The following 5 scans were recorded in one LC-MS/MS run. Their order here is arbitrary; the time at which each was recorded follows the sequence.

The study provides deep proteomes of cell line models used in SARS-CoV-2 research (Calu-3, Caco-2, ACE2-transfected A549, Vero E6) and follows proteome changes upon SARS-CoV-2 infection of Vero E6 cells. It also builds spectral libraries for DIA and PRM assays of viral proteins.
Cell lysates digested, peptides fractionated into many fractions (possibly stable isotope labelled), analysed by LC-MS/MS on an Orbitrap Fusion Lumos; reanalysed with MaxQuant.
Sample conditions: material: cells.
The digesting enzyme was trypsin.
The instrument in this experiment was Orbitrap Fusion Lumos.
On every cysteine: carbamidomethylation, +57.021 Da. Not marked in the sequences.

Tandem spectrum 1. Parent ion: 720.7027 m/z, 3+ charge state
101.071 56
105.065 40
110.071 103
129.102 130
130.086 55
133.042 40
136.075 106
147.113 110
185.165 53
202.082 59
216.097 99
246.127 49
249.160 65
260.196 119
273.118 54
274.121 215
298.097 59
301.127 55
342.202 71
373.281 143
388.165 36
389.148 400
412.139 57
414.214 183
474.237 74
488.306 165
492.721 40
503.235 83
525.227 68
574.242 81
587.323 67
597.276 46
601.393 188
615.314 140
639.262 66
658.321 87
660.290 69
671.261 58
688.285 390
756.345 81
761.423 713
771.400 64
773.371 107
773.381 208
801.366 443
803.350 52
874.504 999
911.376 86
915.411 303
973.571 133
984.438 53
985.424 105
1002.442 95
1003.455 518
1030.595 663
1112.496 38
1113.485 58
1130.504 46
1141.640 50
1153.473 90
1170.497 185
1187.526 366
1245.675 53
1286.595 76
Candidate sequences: {"IYHCNINSQGVICLDILK": "99%"}
Peaks accounted for:
874.504	y7
761.423	y6
1030.595	y9
801.366	b6
389.148	int. CLD
688.285	b5
1187.526	b10
915.411	b7
274.121	int. IC
601.393	y5
1170.497	b10-NH3
414.214	b3
488.306	y4
373.281	y3
973.571	y8
129.102	y1-H2O
260.196	y2
147.113	y1
773.371	a6
136.075	imm. Y
985.424	b8-NH3
110.071	imm. H
216.097	int. SQ
1002.442	b8
574.242	b4
1286.595	b11
342.202	int. LDI
660.290	a5
525.227	int. HCNI
249.160	a2
202.082	int. NS
298.097	int. HC
1113.485	b9-NH3
671.261	b5-NH3
412.139	int. HCN
101.071	imm. Q
130.086	y1-NH3
301.127	int. YH
273.118	int. SQG
1245.675	y11
984.438	b8-H2O
1141.640	y10-NH3
246.127	int. IC-CO
1130.504	b9
492.721	b8-H2O^2
133.042	imm. C(cam)
1112.496	b9-H2O
388.165	int. CNI
Elution time: 12.1 minutes

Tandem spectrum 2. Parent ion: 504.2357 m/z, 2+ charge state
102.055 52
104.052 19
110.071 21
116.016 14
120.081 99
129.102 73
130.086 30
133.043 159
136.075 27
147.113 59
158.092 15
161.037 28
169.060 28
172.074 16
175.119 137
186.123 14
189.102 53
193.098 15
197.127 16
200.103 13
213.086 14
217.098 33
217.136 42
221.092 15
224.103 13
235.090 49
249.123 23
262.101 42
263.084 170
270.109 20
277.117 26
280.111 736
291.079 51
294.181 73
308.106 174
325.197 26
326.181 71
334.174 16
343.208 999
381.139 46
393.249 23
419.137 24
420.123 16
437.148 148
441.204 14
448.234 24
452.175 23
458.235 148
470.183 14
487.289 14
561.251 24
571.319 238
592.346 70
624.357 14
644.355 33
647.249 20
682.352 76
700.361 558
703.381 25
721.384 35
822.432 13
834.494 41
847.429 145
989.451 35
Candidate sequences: {"CFELDPAR": "99%"}
Peaks accounted for:
343.208	y3
280.111	a2
700.361	y6
571.319	y5
308.106	b2
133.043	a1
437.148	b3
458.235	y4
847.429	y7
175.119	y1
120.081	imm. F
682.352	y6-H2O
326.181	y3-NH3
102.055	imm. E
325.197	y3-H2O
277.117	int. FE
419.137	b3-H2O
249.123	int. FE-CO
647.249	b5-H2O
158.092	y1-NH3
441.204	y4-NH3
213.086	int. DP
Elution time: 8.4 minutes

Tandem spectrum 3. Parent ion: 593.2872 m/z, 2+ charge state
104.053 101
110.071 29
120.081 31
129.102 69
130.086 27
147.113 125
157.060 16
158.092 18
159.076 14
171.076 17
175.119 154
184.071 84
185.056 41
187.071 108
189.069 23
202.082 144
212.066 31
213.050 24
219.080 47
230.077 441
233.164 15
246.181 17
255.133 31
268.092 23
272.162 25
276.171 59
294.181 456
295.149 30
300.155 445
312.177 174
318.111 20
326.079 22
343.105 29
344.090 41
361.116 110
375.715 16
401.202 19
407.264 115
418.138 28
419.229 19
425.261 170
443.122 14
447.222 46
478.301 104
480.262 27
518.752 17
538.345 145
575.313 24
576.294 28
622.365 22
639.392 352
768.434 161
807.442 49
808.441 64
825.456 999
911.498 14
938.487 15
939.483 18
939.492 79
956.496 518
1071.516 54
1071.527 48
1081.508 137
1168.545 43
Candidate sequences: {"NDMGETLLHR": "99%"}
Peaks accounted for:
825.456	y7
956.496	y8
230.077	b2
639.392	y5
312.177	y2
425.261	y3
768.434	y6
175.119	y1
538.345	y4
202.082	a2
361.116	b3
187.071	int. GE
104.053	imm. M
807.442	y7-H2O
1071.527	y9
344.090	b3-NH3
212.066	b2-H2O
295.149	y2-NH3
110.071	imm. H
343.105	b3-H2O
418.138	b4
213.050	b2-NH3
189.069	int. MG
622.365	y5-NH3
318.111	int. MGE
401.202	int. GETL
158.092	y1-NH3
375.715	y6-H2O^2
938.487	y8-H2O
159.076	int. GE-CO
Elution time: 6.8 minutes

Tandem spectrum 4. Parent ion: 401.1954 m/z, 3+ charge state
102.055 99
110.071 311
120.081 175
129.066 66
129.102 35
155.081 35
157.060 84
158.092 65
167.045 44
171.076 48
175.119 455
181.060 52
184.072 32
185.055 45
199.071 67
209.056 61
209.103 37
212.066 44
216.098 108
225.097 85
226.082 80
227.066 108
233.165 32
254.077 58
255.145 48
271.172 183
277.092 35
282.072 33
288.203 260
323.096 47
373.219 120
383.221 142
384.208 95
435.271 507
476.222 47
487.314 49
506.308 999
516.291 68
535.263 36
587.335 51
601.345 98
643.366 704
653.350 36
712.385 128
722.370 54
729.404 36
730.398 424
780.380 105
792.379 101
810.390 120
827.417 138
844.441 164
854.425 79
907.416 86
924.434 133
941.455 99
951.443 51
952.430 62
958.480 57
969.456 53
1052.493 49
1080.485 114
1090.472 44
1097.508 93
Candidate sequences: {"NENNSHAFIR": "99%"}
Peaks accounted for:
506.308	y4
643.366	y5
435.271	y3
175.119	y1
730.398	y6
110.071	imm. H
288.203	y2
120.081	imm. F
844.441	y7
827.417	y7-NH3
712.385	y6-H2O
216.098	a2
227.066	b2-NH3
102.055	imm. E
941.455	y8-NH3
225.097	int. SH
226.082	b2-H2O
158.092	y1-NH3
958.480	y8
209.103	int. HA
535.263	y9-H2O^2
Elution time: 3.4 minutes

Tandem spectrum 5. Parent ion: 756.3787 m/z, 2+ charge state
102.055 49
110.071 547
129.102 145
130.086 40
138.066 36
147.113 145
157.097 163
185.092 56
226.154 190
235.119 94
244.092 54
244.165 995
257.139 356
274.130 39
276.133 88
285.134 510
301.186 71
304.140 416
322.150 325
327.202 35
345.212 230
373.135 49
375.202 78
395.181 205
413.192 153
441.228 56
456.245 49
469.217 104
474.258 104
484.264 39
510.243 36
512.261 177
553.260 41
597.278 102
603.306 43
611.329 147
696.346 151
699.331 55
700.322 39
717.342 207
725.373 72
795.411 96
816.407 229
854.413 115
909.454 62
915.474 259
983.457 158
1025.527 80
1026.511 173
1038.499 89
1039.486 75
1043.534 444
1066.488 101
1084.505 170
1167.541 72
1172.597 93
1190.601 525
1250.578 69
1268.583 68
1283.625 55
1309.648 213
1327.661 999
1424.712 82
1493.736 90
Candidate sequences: {"SPHFQVVNEETPK": "99%"}
Peaks accounted for:
1327.661	y11
244.165	y2
110.071	imm. H
1190.601	y10
285.134	int. HF
1043.534	y9
304.140	b3-H2O
257.139	int. HF-CO
322.150	b3
915.474	y8
345.212	y3
816.407	y7
1309.648	y11-H2O
717.342	y6
226.154	y2-H2O
512.261	int. HFQV
1026.511	y9-NH3
157.097	a2
413.192	int. HFQ
696.346	b6
129.102	y1-H2O
147.113	y1
469.217	b4
474.258	y4
597.278	b5
795.411	b7
235.119	int. PH
1172.597	y10-H2O
1038.499	b9
276.133	int. FQ
1424.712	y12
1025.527	y9-H2O
375.202	int. FQV
1167.541	b10
1250.578	b11-H2O
1268.583	b11
909.454	b8
185.092	b2
699.331	y6-H2O
244.092	int. NE
102.055	imm. E
456.245	y4-H2O
373.135	int. NEE
130.086	y1-NH3
510.243	int. PHFQ
327.202	y3-H2O
Elution time: 6.1 minutes